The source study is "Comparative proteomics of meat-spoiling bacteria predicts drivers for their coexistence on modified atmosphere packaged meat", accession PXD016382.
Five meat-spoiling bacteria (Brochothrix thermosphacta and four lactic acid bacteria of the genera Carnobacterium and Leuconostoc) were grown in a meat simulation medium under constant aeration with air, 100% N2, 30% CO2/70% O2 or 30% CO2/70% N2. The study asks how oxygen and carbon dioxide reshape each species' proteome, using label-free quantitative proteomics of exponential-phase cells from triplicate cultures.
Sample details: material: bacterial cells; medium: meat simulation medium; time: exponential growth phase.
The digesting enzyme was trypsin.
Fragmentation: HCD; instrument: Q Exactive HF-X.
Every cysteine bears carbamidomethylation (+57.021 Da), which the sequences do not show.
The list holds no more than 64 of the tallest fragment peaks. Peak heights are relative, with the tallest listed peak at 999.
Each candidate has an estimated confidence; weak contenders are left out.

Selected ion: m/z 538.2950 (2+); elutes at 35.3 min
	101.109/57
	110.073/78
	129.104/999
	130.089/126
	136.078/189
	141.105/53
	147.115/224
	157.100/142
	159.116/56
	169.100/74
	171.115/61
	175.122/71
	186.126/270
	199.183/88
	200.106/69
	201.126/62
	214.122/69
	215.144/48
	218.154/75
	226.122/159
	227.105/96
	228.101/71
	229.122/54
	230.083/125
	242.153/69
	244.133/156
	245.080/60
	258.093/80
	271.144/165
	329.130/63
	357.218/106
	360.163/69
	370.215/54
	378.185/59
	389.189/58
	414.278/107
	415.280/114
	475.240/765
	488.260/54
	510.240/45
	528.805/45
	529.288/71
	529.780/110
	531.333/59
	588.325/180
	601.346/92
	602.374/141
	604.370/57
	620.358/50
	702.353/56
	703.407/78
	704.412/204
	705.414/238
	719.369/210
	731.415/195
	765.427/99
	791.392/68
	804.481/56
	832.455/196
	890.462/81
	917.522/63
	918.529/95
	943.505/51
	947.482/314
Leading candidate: KDIMLPCAK, probability 99%
Formula: C46H82N12O13S2; Calculated mass: 1074.5566 Da; Error: +17.5 ppm; Bonds covered: 8 of 8; Species: Brochothrix thermosphacta; Measured neutral mass: 1074.575 Da
Fragment annotation: 129.104 is y1-18, 475.240 is y4, 947.482 is y8, 147.115 is y1, 719.369 is y6, 832.455 is y7, 588.325 is y5, 226.122 is b2-18, 244.133 is b2, 130.089 is y1-17, 529.780 is precursor-17^2+, 357.218 is b3, 227.105 is b2-17, 601.346 is b5, 218.154 is y2, 529.288 is precursor-18^2+, 360.163 is int DIM, 329.130 is int PCA, 201.126 is y2-17, 378.185 is y3, 101.109 is a1, 488.260 is b4
Further peaks fit a co-eluting peptide: GVNVTSTPGIK, charge 2, m/z 536.81; its peaks: 157.100 is b2, 271.144 is b3, 370.215 is b4, 414.278 is y4, 703.407 is y7